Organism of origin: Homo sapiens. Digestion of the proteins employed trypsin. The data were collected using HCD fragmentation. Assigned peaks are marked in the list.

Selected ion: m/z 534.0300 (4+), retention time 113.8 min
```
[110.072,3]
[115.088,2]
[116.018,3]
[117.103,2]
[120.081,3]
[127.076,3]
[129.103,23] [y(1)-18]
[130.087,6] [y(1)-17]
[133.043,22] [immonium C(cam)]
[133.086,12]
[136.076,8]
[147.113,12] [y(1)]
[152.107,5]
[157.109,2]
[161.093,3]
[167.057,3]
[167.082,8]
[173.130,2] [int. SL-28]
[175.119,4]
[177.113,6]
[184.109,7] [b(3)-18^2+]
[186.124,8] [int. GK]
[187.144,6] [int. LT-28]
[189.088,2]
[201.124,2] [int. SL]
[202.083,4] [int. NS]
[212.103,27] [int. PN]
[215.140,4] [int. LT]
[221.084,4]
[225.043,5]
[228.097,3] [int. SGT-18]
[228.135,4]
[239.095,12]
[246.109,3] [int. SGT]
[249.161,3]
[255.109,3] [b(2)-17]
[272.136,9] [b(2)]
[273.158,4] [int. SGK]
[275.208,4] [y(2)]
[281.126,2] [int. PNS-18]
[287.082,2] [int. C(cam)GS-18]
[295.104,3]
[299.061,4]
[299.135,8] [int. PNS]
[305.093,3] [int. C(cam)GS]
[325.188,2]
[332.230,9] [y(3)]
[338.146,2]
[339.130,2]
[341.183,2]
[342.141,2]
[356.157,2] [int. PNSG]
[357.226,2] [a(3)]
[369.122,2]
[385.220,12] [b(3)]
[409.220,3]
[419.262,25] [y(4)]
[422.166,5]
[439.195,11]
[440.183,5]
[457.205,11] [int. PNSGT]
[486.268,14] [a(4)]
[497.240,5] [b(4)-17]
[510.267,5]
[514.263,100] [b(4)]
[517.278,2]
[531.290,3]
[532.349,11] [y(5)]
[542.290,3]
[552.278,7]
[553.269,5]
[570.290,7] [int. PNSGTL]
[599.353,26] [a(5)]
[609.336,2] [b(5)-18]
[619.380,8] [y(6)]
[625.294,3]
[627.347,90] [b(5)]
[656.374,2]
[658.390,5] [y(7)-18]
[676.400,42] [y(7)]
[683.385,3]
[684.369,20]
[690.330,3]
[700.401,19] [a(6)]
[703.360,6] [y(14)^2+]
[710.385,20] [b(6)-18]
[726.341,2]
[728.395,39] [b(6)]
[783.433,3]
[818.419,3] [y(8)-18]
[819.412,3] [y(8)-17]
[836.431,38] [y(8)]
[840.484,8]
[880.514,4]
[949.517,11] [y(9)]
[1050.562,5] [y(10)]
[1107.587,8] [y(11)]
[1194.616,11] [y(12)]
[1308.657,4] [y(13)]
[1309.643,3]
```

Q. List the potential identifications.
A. RDLELTPNSGTLC(cam)GSLSGKK (99%)

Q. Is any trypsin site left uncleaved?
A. The number of missed sites is 2: after R1 and K19.

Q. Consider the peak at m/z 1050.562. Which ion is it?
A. The annotation at m/z 1050.562 is y(10), which stands for the last 10 residues (TLCGSLSGKK), charge 1+.